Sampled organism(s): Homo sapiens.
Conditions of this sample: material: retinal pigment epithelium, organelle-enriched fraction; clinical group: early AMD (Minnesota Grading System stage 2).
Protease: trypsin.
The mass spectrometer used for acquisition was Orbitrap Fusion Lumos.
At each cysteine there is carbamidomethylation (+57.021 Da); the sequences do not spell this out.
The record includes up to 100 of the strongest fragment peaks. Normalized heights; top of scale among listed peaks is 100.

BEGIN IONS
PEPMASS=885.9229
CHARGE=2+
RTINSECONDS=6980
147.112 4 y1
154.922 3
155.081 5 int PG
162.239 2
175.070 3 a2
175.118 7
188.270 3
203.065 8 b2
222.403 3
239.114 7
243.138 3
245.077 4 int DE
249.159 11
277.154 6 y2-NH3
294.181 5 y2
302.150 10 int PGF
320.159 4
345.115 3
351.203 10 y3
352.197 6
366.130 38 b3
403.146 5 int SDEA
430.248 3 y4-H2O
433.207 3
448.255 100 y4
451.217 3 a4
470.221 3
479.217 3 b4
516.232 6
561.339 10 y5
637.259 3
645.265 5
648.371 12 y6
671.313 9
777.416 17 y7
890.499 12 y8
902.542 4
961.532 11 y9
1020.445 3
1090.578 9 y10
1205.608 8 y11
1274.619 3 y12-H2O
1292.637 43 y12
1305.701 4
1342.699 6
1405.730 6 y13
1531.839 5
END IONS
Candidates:
1. SDYISDEALESLPGFK	very high
Elemental formula: C79H119N17O29
Error: -2.7 ppm
Bonds covered: 14 of 15
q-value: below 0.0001
From protein: Glycerophosphocholine cholinephosphodiesterase ENPP6 (ENPP6, Q6UWR7)
Position in protein: 36-51
Species: Homo sapiens
Measured neutral mass: 1769.831 Da
Residues the ladder does not order: S1-D2